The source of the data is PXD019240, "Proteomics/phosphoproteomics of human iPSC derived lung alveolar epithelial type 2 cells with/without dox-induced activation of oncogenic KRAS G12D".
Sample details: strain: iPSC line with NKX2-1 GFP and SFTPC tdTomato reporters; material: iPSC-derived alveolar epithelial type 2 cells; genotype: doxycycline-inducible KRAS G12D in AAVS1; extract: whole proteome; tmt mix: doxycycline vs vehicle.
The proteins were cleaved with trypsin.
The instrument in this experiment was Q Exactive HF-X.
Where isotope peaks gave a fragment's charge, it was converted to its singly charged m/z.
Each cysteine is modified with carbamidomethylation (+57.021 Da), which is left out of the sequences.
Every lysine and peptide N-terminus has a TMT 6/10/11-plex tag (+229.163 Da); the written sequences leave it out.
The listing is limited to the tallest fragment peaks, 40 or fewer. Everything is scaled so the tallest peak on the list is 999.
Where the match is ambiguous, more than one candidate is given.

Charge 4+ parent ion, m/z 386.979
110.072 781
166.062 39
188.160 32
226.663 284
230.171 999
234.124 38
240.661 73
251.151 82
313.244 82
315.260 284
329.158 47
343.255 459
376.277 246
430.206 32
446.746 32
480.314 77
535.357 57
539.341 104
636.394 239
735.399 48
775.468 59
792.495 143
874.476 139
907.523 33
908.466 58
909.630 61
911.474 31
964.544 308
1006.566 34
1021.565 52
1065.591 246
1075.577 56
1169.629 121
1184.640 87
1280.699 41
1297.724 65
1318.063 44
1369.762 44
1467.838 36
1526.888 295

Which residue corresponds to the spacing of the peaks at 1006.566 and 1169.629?
Spacing 163.063 -> tyrosine (Y), residue mass 163.063.

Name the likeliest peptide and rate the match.
1. IHTGDRPYK 98%

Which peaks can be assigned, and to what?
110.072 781 Imm-H
166.062 39 n/a
188.160 32 n/a
226.663 284 n/a
230.171 999 intact tag
234.124 38 n/a
240.661 73 b2²⁺
251.151 82 n/a
313.244 82 n/a
315.260 284 a1
329.158 47 internal GDR
343.255 459 b1
376.277 246 y1
430.206 32 internal TGDR
446.746 32 b6-NH3²⁺
480.314 77 b2
535.357 57 n/a
539.341 104 y2
636.394 239 y3
735.399 48 b5-H2O
775.468 59 y4-NH3
792.495 143 y4
874.476 139 n/a
907.523 33 y5
908.466 58 n/a
909.630 61 n/a
911.474 31 n/a
964.544 308 y6
1006.566 34 b7
1021.565 52 n/a
1065.591 246 y7
1075.577 56 n/a
1169.629 121 b8
1184.640 87 y8-H2O
1280.699 41 n/a
1297.724 65 n/a
1318.063 44 n/a
1369.762 44 n/a
1467.838 36 n/a
1526.888 295 n/a

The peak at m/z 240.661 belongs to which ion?
m/z 240.661 = b2²⁺; the first 2 residues (IH), charge 2+.